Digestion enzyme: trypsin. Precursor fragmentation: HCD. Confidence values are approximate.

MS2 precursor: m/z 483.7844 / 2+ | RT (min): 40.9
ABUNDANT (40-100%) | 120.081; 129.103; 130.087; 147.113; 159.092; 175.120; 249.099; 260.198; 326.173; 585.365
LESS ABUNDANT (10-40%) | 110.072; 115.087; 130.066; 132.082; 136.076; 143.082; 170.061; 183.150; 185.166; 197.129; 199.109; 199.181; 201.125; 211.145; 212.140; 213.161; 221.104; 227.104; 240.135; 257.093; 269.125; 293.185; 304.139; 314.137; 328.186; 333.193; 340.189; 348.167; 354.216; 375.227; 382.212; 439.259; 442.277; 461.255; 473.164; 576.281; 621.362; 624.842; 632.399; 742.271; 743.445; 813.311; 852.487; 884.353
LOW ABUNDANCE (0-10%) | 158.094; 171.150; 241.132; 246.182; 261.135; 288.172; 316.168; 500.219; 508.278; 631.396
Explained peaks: y_1 +K 147.11; y_2 +L 260.20; y_3 +D 375.23; y_5 +PI 585.37; y_5^2 293.19; b_2 +AA 143.08; b_4 +S[Dehydrated]G 269.13; b_5 +L 382.21; y_1-H2O 129.10; y_1-NH3 130.09; y_9-H2O^2 439.26; b_6-H2O 461.26; a_2 115.09; a_4 241.13; a_5 354.22; S[Dehydrated]GL internal 240.14; PID internal 326.17
Best hit: AAS[Dehydrated]GLPIDLK
Certainty: 85%
Not ruled out: n/a
PTMs: dehydration on S3
Molecular formula: C44H75N11O13
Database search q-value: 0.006
Order taken from the database: S3-G4, P6-I7